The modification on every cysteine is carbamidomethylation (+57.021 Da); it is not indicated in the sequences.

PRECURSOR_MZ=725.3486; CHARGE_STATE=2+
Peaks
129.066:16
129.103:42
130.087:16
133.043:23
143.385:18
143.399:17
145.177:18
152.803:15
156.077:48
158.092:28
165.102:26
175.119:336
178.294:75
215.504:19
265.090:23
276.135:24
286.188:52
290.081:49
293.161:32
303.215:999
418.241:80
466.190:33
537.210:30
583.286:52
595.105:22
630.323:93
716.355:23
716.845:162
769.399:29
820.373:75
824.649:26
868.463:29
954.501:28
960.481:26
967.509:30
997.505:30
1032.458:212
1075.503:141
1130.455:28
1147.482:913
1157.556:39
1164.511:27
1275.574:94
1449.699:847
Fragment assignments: 303.215 [y2], 1147.482 [b10], 1449.699 [p], 175.119 [y1], 1032.458 [b9], 1275.574 [b11], 630.323 [y5], 418.241 [y3], 820.373 [b7], 286.188 [y2-NH3], 290.081 [int. CE], 997.505 [y8-NH3], 868.463 [y7-NH3], 769.399 [y6-NH3], 158.092 [y1-NH3], 1130.455 [b10-NH3], 276.135 [b3], 133.043 [Imm-C(cam)], 129.066 [b2]
Proposed sequence: GAFCEVRPDDKR (prob. 99%)
Theoretical neutral mass: 1448.6830 Da | Bonds covered: 6 of 11 | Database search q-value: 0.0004 | Residues the ladder does not order: G1-A2, C4-R7, P8-D9

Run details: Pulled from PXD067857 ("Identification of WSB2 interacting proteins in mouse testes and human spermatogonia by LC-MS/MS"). Species in the dataset: Homo sapiens and Mus musculus. Proteolytic enzyme: trypsin. For these measurements the instrument was Orbitrap Fusion Lumos. Peaks come from MaxQuant's processed lists, in which most multiply charged fragments are given as 1+.